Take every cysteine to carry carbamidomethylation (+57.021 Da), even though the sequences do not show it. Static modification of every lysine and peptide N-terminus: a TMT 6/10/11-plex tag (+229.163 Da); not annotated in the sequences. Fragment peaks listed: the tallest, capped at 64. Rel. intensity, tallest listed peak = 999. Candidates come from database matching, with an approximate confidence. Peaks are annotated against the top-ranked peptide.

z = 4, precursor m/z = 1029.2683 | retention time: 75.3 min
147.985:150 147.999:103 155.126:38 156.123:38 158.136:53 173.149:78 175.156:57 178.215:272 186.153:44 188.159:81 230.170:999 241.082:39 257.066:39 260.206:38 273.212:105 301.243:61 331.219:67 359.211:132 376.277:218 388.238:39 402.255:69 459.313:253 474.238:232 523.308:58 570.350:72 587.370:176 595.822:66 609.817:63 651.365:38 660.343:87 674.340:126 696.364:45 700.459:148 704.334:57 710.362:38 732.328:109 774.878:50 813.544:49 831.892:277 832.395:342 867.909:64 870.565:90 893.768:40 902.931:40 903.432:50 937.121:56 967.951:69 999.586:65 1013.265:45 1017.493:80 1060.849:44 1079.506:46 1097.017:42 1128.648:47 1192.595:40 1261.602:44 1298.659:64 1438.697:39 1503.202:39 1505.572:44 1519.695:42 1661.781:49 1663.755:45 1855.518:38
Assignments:
376.277 y1 +K
523.308 y2 +M[Oxidation]
651.365 y3 +Q
359.211 b1 +E
474.238 b2 +D
732.328 b4 +EE
609.817 b6^2 +KE
674.340 b7^2 +E
831.892 b10^2 +AED
902.931 b12^2 +AA
459.313 y2-CH4SO
587.370 y3-CH4SO
700.459 y4-CH4SO
813.544 y5-CH4SO
870.565 y6-CH4SO
1128.648 y8-CH4SO
1438.697 y21-H2O^2
331.219 a1
704.334 a4
230.170 intact tag
832.395 b10^2 M+1
903.432 b12^2 M+1
Shortlist: {"EDEEKEEAEDAAEEEKEELEEGLLQM[Oxidation]K at M+2": "90%"}
Molecular formula: C162[13C]16H287N35[15N]4O68S
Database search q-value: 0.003
Source protein: Ryanodine receptor 1 (Ryr1, E9PZQ0)
Protein positions: 1905-1931
Protein's organism: Mus musculus
Residues the ladder does not order: K5-E6, A8-D10, E13-L24

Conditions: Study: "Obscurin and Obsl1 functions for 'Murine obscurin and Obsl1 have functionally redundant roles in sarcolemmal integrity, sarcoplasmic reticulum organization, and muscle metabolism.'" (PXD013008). Sampled organism(s): Mus musculus. The sample was digested using trypsin. The measurements used LTQ Orbitrap Elite as the mass spectrometer and HCD for fragmentation.